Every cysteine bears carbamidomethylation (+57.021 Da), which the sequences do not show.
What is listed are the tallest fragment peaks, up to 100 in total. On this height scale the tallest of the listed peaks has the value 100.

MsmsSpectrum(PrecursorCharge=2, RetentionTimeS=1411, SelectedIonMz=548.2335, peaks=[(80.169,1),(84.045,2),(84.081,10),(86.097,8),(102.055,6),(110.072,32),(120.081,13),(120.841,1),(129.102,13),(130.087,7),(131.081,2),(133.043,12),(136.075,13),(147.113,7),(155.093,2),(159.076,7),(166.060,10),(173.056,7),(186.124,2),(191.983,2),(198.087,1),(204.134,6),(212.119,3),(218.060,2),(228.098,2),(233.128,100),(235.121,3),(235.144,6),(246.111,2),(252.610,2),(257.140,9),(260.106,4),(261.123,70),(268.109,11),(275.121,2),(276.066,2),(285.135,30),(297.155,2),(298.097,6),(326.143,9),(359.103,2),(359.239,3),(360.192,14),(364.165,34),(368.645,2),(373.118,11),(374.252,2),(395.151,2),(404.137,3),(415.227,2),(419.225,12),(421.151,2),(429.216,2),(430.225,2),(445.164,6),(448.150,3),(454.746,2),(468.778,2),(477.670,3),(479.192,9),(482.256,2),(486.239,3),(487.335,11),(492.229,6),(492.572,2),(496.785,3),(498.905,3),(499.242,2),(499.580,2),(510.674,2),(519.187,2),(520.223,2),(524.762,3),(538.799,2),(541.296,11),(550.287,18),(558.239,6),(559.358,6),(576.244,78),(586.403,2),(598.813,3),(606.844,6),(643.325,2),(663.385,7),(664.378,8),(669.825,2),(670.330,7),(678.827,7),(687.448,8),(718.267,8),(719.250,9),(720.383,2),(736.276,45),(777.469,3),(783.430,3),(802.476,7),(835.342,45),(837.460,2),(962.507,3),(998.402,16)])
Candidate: PYVCPDCGK
How sure: 99%
Other contenders: none found
Modified residues: only the fixed ones | Molecular formula: C46H70N12O15S2 | Precursor mass error: -0.1 ppm | Protein: DNA-binding protein REPIN1 (REPIN1, Q9BWE0) | Protein positions: 486-494 | Taxon: Homo sapiens | Observed mass: 1094.452 Da
Assignments:
84.081,imm. K-NH3
129.102,y1-H2O
130.087,y1-NH3
133.043,imm. C(cam)
136.075,imm. Y
147.113,y1
186.124,y2-H2O
204.134,y2
218.060,internal CG
233.128,a2
260.106,internal VC
261.123,b2
276.066,internal DC
360.192,b3
364.165,y3
368.645,y6++
373.118,internal CPD
479.192,y4
492.229,a4
520.223,b4
558.239,y5-H2O
576.244,y5
718.267,y6-H2O
719.250,y6-NH3
736.276,y6
835.342,y7
998.402,y8
Likely co-fragmented peptide: FHCPHCDTVIARK, charge 3, m/z 547.60; its peaks: b2 285.135, y3 374.252, b3 445.164, y4 487.335, y5 586.403, y6 687.448, y7 802.476, y8 962.507

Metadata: The sample was prepared from Homo sapiens. Conditions of this sample: strain: U2OS; treatment: untreated; time: 0 h; extract: His10-SUMO-2 conjugate purification (denaturing). The peptides result from digestion with trypsin. How were the ions fragmented? By HCD.